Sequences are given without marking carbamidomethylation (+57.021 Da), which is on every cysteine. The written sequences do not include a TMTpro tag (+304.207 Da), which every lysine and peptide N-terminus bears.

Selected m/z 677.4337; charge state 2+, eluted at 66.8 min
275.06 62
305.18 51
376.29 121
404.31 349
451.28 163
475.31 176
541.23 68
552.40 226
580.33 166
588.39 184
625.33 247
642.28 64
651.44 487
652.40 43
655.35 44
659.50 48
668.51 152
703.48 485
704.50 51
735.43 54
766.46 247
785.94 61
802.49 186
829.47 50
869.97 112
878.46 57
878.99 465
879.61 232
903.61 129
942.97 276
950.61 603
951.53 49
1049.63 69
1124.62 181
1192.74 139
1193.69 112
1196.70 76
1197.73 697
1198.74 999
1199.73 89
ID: VALDVTK
Match probability: 0.99
Modifications: only the fixed ones | Share of listed intensity explained: 48% | Bonds covered: 6 of 6 | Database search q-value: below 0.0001 | Protein: Zinc metalloproteinase / aureolysin (KY5_6977c, A0A291QKM1) | Position in protein: 308-314 | Residues the ladder does not order: none
Peaks accounted for:
376.29,a1
404.31,b1
451.28,y1
475.31,b2
552.40,y2
588.39,b3
651.44,y3
652.40,y3 isotope
668.51,parent-H2O^2+
703.48,b4
704.50,b4 isotope
766.46,y4
802.49,b5
879.61,y5
903.61,b6
950.61,y6
951.53,y6 isotope

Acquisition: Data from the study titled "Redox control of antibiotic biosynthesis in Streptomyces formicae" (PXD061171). The sample material stems from Streptomyces formicae. Sample details: material: whole-cell biomass; medium: SFM agar; time: 5 days growth. Enzyme: trypsin. How were the spectra acquired? On Orbitrap Eclipse, using CID. The fragment scans are low resolution (about ±0.5 m/z).